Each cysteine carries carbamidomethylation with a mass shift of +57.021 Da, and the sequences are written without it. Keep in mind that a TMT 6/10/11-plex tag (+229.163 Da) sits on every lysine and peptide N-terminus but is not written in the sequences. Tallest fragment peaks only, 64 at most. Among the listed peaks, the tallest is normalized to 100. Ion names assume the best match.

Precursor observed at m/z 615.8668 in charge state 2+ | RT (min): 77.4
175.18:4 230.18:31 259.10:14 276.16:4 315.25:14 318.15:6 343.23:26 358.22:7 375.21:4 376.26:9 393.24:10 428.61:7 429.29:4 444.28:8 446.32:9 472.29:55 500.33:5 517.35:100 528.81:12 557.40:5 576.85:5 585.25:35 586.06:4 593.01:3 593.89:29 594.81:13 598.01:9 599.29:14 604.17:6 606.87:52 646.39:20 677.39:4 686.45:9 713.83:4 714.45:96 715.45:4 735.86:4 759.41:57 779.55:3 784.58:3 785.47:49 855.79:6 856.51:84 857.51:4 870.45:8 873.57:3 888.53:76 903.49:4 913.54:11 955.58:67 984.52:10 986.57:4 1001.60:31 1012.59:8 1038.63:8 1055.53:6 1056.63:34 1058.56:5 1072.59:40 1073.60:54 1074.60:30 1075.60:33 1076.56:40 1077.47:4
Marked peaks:
  175.18 y1
  276.16 y2
  375.21 y3
  446.32 y4
  517.35 y5
  646.39 y6
  759.41 y7
  888.53 y8
  343.23 b1
  472.29 b2
  585.25 b3
  714.45 b4
  785.47 b5
  856.51 b6
  955.58 b7
  1056.63 b8
  358.22 y3-NH3
  429.29 y4-NH3
  500.33 y5-NH3
  870.45 y8-H2O
  1038.63 b8-H2O
  315.25 a1
  444.28 a2
  557.40 a3
  686.45 a4
  259.10 y2-NH3 or y5^2+
  606.87 precursor-H2O^2+
  586.06 b3 isotope
  715.45 b4 isotope
  857.51 b6 isotope
Peptide candidates:
- LELEAAVTR (prob. 99%)
Modified residues: only the fixed ones; Error: +0.7 ppm; Explained intensity: 65%; Bonds covered: 8 of 8; Species: Homo sapiens; Observed mass: 1229.719 Da; Order not shown by the fragments: none

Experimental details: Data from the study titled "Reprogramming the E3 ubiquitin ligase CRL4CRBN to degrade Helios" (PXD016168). The sample material stems from Homo sapiens. The digesting enzyme was trypsin. Fragmentation was carried out by CID, with Orbitrap Fusion Lumos as the instrument. Fragments were measured at unit resolution, so match them within 0.5 m/z.